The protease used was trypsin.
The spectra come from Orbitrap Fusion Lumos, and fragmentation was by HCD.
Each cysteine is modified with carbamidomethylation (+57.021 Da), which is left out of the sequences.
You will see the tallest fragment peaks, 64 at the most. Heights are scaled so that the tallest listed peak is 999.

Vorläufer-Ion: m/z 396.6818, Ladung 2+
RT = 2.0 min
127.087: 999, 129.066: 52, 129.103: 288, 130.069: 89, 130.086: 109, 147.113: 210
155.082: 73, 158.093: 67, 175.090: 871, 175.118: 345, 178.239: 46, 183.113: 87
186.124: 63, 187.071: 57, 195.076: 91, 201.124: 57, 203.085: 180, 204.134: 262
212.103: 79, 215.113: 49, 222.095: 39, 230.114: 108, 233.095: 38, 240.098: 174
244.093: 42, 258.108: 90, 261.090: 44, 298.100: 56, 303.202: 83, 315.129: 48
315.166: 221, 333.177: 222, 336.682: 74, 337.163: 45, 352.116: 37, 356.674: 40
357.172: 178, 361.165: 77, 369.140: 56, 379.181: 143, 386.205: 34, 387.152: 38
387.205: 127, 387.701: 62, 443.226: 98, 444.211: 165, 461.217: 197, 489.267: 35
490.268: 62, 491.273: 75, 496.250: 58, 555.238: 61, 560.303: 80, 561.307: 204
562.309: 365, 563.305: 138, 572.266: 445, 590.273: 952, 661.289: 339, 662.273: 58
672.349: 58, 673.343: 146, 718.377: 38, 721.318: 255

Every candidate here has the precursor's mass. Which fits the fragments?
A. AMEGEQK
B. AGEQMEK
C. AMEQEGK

Answer: C (AMEQEGK). Matched ions (b and y): 5 for A, 5 for B and 7 for C.

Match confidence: very strong
Peak assignments:
- 147.113: y1
- 204.134: y2
- 333.177: y3
- 590.273: y5
- 721.318: y6
- 361.165: y6(2+)
- 203.085: b2
- 129.103: y1-18
- 130.086: y1-17
- 186.124: y2-18
- 315.166: y3-18
- 443.226: y4-18
- 444.211: y4-17
- 572.266: y5-18
- 175.090: a2
- 187.071: int EG
- 230.114: int EQ-28
- 233.095: int ME-28
- 240.098: int EQ-18
- 258.108: int EQ
- 261.090: int ME
- 315.129: int QEG
- 369.140: int EQE-18
- 387.152: int EQE